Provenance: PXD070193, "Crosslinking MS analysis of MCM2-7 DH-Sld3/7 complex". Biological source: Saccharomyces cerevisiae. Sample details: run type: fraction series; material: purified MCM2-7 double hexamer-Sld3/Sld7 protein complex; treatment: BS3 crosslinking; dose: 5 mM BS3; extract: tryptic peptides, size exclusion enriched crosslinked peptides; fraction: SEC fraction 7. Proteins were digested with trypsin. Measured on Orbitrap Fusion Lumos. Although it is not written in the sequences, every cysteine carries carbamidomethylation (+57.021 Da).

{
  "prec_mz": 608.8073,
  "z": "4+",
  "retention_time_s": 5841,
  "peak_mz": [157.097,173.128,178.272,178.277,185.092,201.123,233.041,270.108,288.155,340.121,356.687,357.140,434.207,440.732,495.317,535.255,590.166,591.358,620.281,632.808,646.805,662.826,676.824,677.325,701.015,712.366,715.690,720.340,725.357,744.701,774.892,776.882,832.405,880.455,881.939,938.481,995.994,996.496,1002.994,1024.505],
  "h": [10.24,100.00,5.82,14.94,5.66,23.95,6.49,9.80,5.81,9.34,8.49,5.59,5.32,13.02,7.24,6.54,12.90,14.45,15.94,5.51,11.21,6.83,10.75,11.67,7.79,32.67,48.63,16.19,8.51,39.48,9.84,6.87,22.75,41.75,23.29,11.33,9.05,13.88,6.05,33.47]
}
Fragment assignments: none
Best candidate: unknown
Measured neutral mass: 2431.200 Da